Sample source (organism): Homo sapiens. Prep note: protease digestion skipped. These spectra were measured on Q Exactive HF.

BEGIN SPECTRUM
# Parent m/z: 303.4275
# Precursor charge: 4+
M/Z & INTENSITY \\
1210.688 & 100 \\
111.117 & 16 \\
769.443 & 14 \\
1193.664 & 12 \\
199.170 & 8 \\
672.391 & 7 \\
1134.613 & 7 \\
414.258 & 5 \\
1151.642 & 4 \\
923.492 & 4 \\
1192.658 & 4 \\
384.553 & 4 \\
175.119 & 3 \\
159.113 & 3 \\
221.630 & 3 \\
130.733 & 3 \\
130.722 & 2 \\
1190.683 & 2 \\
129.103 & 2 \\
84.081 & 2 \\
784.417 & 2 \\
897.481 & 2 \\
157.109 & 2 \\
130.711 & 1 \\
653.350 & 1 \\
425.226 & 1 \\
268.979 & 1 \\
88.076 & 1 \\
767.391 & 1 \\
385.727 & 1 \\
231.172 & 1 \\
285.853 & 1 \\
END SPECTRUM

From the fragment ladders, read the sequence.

Charge 4+ and m/z 303.4275 put the neutral mass of the precursor at 1209.681 Da.

The y series goes from the C-terminus, and its starting value is water plus a proton (19.018):
y1 175.119: +156.101 = R
y 672.391: +497.272 = a gap (residues unknown)
y 769.443: +97.052 = P
MH+ minus the last y ion: 441.25 = a gap (residues unknown)

b ladder from the N-terminus, baseline proton = 1.007:
b 653.350: +652.343 = a gap (residues unknown)
b 767.391: +114.041 = N
b 923.492: +156.101 = R
Beyond the last b ion, up to the whole peptide (MH+, less water): 269.19 = perhaps L/I + R (order unknown)

Between the cleavages of b 653.350 and y 672.391, by the precursor mass: 114.05 = a mass that would fit N, or G + G
Between the cleavages of b 923.492 and y 175.119, by the precursor mass: 113.08 = L/I

What the steps support is <gap 441.25>P<gap 114.05>NRLR; they leave the rest open. Each L may be isoleucine.

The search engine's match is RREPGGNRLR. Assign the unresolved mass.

441.25 Da is RRE, whose residues add up to 441.245.
114.05 Da is GG, whose residues add up to 114.043.
Whole peptide: calculated 1209.680 Da, measured 1209.681.

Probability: 99%
Marked peaks: 157.11 (b_2 2+) | 175.12 (y_1) | 221.63 (b_3 2+) | 414.26 (a_3) | 425.23 (b_3-NH3) | 653.35 (b_6) | 672.39 (y_6) | 767.39 (b_7) | 769.44 (y_7) | 923.49 (b_8) | 1210.69 (precursor)